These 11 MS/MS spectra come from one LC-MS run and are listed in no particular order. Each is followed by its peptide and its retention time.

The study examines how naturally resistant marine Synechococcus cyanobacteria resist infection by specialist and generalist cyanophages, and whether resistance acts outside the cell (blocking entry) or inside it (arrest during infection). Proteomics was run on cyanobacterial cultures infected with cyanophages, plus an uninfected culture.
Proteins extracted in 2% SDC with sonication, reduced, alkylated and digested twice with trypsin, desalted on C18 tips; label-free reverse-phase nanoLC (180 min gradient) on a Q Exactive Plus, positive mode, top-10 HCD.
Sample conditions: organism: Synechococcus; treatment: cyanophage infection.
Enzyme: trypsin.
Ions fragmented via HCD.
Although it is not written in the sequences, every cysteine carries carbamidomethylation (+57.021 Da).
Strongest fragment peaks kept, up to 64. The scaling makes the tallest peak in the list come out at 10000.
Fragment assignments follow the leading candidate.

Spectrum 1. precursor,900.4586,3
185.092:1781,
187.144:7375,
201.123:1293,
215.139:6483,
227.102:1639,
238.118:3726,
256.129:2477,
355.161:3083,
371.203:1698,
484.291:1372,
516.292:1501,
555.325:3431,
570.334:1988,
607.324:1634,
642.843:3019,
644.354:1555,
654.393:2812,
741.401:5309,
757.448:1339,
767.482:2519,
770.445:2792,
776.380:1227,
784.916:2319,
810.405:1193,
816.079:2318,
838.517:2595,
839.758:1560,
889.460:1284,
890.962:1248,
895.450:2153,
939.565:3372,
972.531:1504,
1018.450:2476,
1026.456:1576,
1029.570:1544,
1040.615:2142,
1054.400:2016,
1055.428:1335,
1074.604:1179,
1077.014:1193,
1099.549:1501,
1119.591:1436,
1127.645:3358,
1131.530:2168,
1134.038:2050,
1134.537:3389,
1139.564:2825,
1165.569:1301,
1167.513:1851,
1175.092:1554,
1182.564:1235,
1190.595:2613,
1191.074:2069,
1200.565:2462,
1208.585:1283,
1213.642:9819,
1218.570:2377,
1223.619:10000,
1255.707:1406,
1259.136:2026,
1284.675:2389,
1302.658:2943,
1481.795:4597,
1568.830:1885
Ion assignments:
741.401: y14^2
1481.795: y14
555.325: y5
939.565: y9
1127.645: y11
355.161: internal-PEQ
654.393: y6
838.517: y8
767.482: y7
1018.450: b10
1200.565: b12-18
1218.570: b12
784.916: y15^2
1131.530: b11
1040.615: y10
1568.830: y15
371.203: y3
1099.549: y21^2
1255.707: y12
484.291: y4
1208.585: y23^2
Proposed sequence: IGLSMDASDQLSPEQSTTALVALHSK - 99%
Recorded at 175.2 min

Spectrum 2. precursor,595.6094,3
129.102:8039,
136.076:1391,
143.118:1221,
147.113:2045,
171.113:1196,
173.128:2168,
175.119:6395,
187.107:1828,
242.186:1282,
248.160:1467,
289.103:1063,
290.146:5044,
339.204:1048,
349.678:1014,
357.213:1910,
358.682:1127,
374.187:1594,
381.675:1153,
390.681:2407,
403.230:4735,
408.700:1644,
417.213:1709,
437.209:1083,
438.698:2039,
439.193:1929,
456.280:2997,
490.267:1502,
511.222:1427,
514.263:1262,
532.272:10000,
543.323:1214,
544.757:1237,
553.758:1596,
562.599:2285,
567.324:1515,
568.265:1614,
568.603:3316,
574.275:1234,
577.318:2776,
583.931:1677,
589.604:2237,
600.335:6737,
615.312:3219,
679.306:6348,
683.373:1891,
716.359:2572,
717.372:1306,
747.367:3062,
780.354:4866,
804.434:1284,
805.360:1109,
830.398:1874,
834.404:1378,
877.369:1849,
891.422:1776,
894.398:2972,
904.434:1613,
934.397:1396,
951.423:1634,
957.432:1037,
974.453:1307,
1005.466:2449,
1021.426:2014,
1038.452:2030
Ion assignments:
532.272: y4
600.335: b6
175.119: y1
679.306: y5
290.146: y2
780.354: y6
403.230: y3
615.312: y5-64
747.367: b7
456.280: b4
894.398: y7
716.359: y6-64
1005.466: b10
390.681: y6^2
589.604: parent-18^3
438.698: y7-18^2
1038.452: y9
1021.426: y9-17
439.193: y7-17^2
357.213: b3
683.373: b7-64
830.398: y7-64
877.369: y7-17
187.107: internal-VS
891.422: b9
408.700: b8-18^2
951.423: y8
553.758: b11^2
374.187: b7^2
934.397: y8-17
834.404: b8
974.453: y9-64
242.186: b2
514.263: y4-18
544.757: b11-18^2
574.275: parent-64^3
381.675: y6-18^2
358.682: y6-64^2
437.209: b9-18^2
339.204: b3-18
Proposed sequence: KLDVSGM(ox)SGNTM(ox)EIDR - 99%
Recorded at 68.7 min

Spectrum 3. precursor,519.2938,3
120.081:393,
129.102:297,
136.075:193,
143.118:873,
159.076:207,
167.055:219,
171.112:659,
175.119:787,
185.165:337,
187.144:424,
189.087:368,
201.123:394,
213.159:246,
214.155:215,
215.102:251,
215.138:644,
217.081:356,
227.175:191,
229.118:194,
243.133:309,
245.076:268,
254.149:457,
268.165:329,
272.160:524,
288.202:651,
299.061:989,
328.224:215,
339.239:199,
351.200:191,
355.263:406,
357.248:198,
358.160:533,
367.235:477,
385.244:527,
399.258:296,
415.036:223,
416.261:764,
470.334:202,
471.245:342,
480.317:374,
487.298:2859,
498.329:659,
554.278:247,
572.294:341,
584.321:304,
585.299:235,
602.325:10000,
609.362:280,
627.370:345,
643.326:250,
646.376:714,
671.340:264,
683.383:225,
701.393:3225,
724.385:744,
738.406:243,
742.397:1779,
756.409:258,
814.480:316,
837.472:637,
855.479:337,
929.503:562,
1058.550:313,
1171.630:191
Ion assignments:
602.325: y5
701.393: y6
487.298: y4
742.397: b7
143.118: a2
175.119: y1
416.261: y3
724.385: b7-18
171.112: b2
498.329: b5
288.202: y2
215.138: internal-TL
837.472: b8-18
929.503: y8
358.160: internal-LED
385.244: b4
272.160: b3
367.235: b4-18
254.149: b3-18
187.144: internal-TL-28
201.123: internal-DL-28
480.317: b5-18
217.081: internal-ED-28
627.370: b6
471.245: internal-LLED
185.165: internal-LV-28
855.479: b8
814.480: y7
1058.550: y9
243.133: internal-LE
399.258: internal-ATLL
609.362: b6-18
245.076: internal-ED
215.102: internal-VD
213.159: internal-LV
585.299: y5-17
683.383: y6-18
328.224: internal-TLL
470.334: a5
357.248: a4
229.118: internal-DL
1171.630: y10
227.175: internal-LL
351.200: y6^2
Proposed sequence: VATLLEDLVDAQLR - 99%
Recorded at 227.2 min

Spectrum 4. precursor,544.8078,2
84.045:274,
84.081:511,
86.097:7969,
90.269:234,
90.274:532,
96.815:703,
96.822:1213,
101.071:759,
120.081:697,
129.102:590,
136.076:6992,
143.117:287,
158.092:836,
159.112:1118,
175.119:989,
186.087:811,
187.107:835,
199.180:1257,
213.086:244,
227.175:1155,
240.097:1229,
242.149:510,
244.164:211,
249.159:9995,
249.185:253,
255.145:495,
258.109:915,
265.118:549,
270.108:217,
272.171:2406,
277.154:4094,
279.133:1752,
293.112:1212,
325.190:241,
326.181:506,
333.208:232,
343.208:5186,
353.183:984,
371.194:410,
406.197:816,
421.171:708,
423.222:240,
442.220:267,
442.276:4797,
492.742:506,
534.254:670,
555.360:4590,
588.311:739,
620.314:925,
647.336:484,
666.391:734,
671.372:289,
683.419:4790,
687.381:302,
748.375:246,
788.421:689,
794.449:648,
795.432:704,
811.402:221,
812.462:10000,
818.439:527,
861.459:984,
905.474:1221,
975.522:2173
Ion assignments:
812.462: y7
249.159: a2
86.097: imm L/I
136.076: imm Y
343.208: y3
442.276: y4
683.419: y6
555.360: y5
277.154: b2
272.171: y2
975.522: y8
240.097: internal-EQ-18
293.112: internal-YE
175.119: y1
353.183: internal-EQL-18
258.109: internal-EQ
158.092: y1-17
406.197: b3
101.071: imm Q
666.391: y6-17
421.171: internal-YEQ
795.432: y7-17
534.254: b4
794.449: y7-18
265.118: internal-YE-28
242.149: internal-QL
326.181: y3-17
255.145: y2-17
647.336: b5
371.194: internal-EQL
84.045: imm E-18
Proposed sequence: LYEQLVAPR - 99%
Recorded at 106.1 min

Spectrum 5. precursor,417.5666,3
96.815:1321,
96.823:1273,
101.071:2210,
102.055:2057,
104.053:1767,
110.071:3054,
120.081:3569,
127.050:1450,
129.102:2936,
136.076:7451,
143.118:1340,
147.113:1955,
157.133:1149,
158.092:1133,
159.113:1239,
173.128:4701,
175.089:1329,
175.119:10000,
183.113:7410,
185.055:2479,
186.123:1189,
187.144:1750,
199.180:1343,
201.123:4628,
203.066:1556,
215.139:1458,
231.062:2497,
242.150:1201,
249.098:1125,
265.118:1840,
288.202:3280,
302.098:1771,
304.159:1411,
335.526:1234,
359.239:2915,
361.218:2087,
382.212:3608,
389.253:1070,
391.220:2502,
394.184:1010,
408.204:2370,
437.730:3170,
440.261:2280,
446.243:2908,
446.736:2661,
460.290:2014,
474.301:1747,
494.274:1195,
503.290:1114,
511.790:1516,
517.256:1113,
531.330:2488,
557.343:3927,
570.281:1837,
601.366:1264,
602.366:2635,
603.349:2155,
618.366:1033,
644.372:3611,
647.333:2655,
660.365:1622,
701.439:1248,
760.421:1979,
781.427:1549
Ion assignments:
175.119: y1
201.123: a2
557.343: y5
644.372: y6
382.212: y7-18^2
288.202: y2
437.730: b8-18^2
110.071: imm H
359.239: y3
446.243: y8-18^2
446.736: b8^2
391.220: y7^2
101.071: imm Q
102.055: a1
460.290: y4
781.427: y7
511.790: y9^2
304.159: b5^2
158.092: y1-17
Proposed sequence: EVLQHSPTAIR - 99%
Recorded at 64.0 min

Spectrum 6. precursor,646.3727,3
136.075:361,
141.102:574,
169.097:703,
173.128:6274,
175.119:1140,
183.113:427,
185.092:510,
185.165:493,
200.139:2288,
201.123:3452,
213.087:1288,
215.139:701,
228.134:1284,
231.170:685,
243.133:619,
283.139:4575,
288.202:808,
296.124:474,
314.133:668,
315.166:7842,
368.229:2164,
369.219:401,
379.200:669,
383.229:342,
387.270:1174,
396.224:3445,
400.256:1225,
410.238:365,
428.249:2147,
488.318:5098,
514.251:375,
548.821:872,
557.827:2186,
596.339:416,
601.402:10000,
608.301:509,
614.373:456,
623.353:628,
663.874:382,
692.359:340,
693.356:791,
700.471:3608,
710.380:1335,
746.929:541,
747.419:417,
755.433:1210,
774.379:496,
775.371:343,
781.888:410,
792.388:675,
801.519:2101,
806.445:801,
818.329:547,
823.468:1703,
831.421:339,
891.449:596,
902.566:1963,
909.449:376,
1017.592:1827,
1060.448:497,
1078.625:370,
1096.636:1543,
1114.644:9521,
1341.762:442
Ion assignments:
601.402: y5
1114.644: y10
315.166: b3
173.128: a2
488.318: y4
283.139: internal-PAN
700.471: y6
201.123: b2
396.224: internal-NLPA
200.139: internal-IN-28
557.827: y10^2
428.249: b4
801.519: y7
902.566: y8
1017.592: y9
823.468: b8
1096.636: y10-18
710.380: b7
213.087: internal-PD
228.134: internal-IN
400.256: a4
755.433: y14^2
387.270: y3
175.119: y1
548.821: y10-18^2
288.202: y2
806.445: b8-17
693.356: b7-17
169.097: internal-PA
215.139: internal-IT
314.133: internal-PDT
141.102: internal-PA-28
185.092: internal-PD-28
608.301: internal-PANLPD
296.124: internal-PDT-18
614.373: y11^2
1341.762: y12
183.113: b2-18
596.339: b6
514.251: internal-PDTTV
410.238: b4-18
Proposed sequence: SINLPANLPDTTVITVLR - 99%
Recorded at 208.1 min

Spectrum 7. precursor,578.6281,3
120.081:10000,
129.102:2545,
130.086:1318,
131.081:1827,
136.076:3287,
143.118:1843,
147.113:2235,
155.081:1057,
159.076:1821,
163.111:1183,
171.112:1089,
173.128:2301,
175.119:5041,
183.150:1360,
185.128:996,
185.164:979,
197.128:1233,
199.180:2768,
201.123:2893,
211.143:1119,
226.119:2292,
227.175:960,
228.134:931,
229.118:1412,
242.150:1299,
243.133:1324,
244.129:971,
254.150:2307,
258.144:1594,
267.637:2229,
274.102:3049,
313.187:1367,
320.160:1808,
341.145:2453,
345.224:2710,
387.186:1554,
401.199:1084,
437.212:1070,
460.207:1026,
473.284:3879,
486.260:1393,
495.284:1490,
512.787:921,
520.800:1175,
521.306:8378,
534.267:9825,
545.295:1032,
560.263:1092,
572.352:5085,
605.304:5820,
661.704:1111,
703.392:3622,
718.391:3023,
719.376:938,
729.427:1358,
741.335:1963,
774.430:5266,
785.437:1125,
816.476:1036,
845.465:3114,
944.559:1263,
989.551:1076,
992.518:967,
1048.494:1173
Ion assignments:
120.081: imm F
534.267: y4
605.304: y5
175.119: y1
274.102: b3
718.391: y6
267.637: y4^2
131.081: a2
159.076: b2
258.144: internal-SLG
387.186: b4
486.260: b5
1048.494: y10
437.212: y3
Proposed sequence: SADLVSLGSDALAPFDR - 99%
Another precursor seems to contribute: ASLEPDQFAAMVQGIR, charge 3, m/z 578.29; its peaks: y3 345.224, y4 473.284, y5 572.352, y6 703.392, y7 774.430, y8 845.465
Recorded at 200.6 min

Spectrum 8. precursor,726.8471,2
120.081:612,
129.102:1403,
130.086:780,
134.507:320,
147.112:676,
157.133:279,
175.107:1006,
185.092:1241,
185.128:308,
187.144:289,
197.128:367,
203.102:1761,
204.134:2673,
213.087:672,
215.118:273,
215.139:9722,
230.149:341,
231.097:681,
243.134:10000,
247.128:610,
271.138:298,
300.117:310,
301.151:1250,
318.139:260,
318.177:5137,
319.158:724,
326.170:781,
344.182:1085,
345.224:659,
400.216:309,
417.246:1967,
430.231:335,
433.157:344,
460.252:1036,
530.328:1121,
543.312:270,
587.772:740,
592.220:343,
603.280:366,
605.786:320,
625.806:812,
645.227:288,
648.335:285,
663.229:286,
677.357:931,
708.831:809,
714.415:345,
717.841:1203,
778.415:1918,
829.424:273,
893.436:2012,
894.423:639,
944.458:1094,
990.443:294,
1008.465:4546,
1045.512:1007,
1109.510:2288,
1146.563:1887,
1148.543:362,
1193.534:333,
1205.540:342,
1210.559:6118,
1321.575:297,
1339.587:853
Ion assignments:
243.134: b2
215.139: a2
1210.559: y11
318.177: y3
1008.465: y9
204.134: y2
1109.510: y10
893.436: y8
417.246: y4
778.415: y7
1146.563: y11-64
203.102: internal-TT
129.102: y1-18
301.151: y3-17
185.092: internal-TT-18
717.841: parent-18^2
530.328: y5
344.182: b3
1045.512: y10-64
175.107: internal-TT-28
677.357: y6
1339.587: y12
326.170: b3-18
130.086: y1-17
231.097: internal-ET
147.112: y1
213.087: internal-ET-18
714.415: y7-64
433.157: internal-TTDD
1193.534: y11-17
605.786: y11^2
400.216: y4-17
271.138: internal-VNG
1321.575: y12-18
990.443: y9-18
Proposed sequence: IETTDDTM(ox)LVNGK - 99%
Recorded at 78.0 min

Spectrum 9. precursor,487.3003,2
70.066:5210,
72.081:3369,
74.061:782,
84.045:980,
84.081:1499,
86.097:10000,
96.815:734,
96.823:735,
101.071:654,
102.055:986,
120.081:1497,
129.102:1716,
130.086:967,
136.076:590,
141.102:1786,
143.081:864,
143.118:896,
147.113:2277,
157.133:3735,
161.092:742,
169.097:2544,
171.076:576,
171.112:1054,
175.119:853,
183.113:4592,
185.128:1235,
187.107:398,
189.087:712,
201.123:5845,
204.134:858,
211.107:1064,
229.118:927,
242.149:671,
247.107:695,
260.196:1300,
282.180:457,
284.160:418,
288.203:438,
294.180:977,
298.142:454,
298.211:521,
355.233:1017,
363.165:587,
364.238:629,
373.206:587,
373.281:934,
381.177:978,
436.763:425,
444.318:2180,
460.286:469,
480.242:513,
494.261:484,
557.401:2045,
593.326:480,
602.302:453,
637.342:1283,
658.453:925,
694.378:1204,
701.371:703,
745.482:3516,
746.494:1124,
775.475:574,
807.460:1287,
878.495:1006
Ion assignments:
86.097: imm L/I
201.123: a2
157.133: internal-LA-28
745.482: y7
72.081: imm V
169.097: internal-VS-18
147.113: y1
444.318: y4
557.401: y5
129.102: y1-18
84.081: imm K-17
260.196: y2
185.128: internal-LA
211.107: b2-18
102.055: a1
84.045: imm E-18
130.086: y1-17
373.281: y3
229.118: b2
658.453: y6
74.061: imm T
161.092: internal-ST-28
189.087: internal-ST
364.238: y7-18^2
373.206: internal-STLA
171.076: internal-ST-18
298.211: internal-LAL
298.142: b3-18
187.107: internal-VS
Proposed sequence: EVSTLALLK - 99%
Recorded at 131.9 min

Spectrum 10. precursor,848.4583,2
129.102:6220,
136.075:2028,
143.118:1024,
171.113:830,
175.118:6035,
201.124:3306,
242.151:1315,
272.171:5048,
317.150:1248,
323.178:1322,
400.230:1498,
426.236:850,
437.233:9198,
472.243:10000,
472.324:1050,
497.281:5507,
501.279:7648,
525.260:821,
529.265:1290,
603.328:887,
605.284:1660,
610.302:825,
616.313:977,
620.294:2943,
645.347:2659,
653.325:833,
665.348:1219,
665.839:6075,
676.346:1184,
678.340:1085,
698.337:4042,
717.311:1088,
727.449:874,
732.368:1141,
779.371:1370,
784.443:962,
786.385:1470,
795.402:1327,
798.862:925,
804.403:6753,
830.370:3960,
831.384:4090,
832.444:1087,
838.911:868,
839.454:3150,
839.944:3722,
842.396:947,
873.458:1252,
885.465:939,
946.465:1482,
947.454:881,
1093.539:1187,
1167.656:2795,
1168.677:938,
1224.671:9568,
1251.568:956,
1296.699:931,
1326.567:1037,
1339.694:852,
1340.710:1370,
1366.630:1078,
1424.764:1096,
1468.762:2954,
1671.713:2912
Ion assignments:
472.243: b4
1224.671: y11
501.279: y4
175.118: y1
272.171: y2
839.944: parent-17^2
839.454: parent-18^2
1468.762: y13
1167.656: y10
400.230: y3
529.265: b5
1424.764: b13
1296.699: b12
727.449: y6
1339.694: y12
Proposed sequence: KVEDGPSQQLLTQPR - 99%
Recorded at 89.1 min

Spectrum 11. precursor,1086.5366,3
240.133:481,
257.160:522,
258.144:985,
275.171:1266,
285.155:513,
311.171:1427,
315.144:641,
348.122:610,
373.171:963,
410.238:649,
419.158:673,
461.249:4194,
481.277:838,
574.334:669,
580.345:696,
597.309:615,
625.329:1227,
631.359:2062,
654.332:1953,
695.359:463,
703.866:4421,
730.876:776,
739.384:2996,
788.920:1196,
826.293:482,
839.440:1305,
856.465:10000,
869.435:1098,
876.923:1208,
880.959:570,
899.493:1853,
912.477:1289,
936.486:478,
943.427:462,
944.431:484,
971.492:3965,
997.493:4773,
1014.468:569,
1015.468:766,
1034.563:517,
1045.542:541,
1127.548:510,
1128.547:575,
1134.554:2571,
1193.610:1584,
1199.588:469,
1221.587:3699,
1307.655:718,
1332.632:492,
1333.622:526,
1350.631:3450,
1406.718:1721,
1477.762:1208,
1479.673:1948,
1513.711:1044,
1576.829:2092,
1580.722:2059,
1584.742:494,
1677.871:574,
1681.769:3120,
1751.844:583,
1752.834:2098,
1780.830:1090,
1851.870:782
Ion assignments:
856.465: y7
997.493: b10
703.866: b14^2
461.249: y3
971.492: y8
1221.587: y10
1350.631: y11
1681.769: y14
739.384: b15^2
1134.554: y9
1576.829: b16
631.359: y5
1580.722: y13
654.332: b13^2
1479.673: y12
1406.718: b14
1193.610: b12
311.171: internal-PVN
839.440: b17^2
275.171: y2
625.329: internal-PAKAEQ
1477.762: b15
788.920: b16^2
869.435: b9
1780.830: y15
258.144: b3
373.171: b4
481.277: internal-PVNVA
1851.870: y16
730.876: b15-17^2
1307.655: b13
580.345: internal-PVNVAV
574.334: y4
410.238: internal-PVNV
315.144: internal-WQ
597.309: b12^2
1677.871: b17
880.959: b18-18^2
257.160: y2-18
285.155: internal-NVA
240.133: b3-18
695.359: b14-17^2
Proposed sequence: ASVDPAKAEQPVNVAVTTEESYDPQGLWQK - 99%
Recorded at 175.0 min